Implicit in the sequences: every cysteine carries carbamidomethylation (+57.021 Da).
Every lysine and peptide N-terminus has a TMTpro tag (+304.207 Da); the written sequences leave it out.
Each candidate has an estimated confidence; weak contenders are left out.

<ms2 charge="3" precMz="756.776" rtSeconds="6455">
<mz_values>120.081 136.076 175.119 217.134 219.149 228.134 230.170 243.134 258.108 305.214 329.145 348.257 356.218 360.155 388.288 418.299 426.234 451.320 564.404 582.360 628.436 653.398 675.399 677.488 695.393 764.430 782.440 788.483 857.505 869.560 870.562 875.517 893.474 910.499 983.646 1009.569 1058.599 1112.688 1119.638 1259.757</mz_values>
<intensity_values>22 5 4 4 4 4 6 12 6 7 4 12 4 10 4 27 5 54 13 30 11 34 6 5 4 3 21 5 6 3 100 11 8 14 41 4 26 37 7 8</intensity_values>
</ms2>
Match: LPLEILEFVQEAMK
Confidence: 0.99
Species: Rattus norvegicus
Fragment annotation: {"451.32": "y1", "582.36": "y2", "653.40": "y3", "782.44": "y4", "910.50": "y5", "1009.57": "y6", "418.30": "b1", "628.44": "b3", "870.56": "b5", "983.65": "b6", "1112.69": "b7", "1259.76": "b8", "764.43": "y4-H2O", "893.47": "y5-NH3", "228.13": "int(VQ)", "243.13": "int(LE)", "258.11": "int(QE)", "329.15": "int(QEA)", "356.22": "int(LEI)", "695.39": "int(PLEILE)", "120.08": "immonium F", "305.21": "cleaved tag"}

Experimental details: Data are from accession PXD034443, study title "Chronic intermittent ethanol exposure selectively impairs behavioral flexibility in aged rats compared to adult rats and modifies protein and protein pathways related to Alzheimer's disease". Sample: Rattus norvegicus. Conditions of this sample: material: hippocampus; time: young adult (8 weeks old at start); tmt mix: ethanol gavage and water gavage rats; fraction: 19. Enzyme used for proteolysis: trypsin. MS used: Q Exactive HF.